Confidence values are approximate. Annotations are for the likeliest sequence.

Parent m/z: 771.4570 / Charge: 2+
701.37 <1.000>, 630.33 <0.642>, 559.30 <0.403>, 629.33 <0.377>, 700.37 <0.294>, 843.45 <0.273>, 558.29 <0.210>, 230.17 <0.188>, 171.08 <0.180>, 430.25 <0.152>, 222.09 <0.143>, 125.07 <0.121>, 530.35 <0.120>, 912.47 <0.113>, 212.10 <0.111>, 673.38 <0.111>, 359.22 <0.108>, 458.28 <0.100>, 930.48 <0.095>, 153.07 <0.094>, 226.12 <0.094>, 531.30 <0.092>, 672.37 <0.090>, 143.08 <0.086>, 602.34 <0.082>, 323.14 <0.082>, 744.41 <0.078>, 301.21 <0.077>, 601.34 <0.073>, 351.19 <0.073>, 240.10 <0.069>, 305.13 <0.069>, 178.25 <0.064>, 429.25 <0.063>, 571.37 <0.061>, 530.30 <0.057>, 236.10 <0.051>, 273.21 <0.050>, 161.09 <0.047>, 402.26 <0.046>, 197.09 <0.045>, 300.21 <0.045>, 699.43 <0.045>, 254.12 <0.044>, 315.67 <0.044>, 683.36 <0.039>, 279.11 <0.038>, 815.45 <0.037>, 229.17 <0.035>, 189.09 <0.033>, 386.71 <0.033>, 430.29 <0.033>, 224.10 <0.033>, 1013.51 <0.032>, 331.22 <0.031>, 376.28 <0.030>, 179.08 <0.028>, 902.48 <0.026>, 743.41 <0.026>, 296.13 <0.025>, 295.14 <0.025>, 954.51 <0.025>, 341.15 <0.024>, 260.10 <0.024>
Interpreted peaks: 376.28 = y1, 530.35 = y3, 359.22 = b1, 458.28 = b2, 571.37 = b3, 699.43 = b4, 954.51 = y7-NH3, 331.22 = a1, 430.29 = a2, 230.17 = tag ion
Call: [TMT6plex]-EVIQPSEPGK[TMT6plex] (confidence 0.90)
Elemental formula: C63[13C]8H118N14[15N]2O21
Calculated mass: 1540.8867 Da
Mass error: +8.3 ppm
Share of listed intensity explained: 11%
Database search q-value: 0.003
Species: Desulfitobacterium hafniense
Stretches of unproven order: P5-E7, P8-G9

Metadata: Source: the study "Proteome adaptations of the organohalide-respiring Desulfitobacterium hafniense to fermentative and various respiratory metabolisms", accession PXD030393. Origin (species): Desulfitobacterium hafniense DCB-2. Proteins were subjected to digestion with trypsin. Instrument: Orbitrap Fusion Lumos, HCD.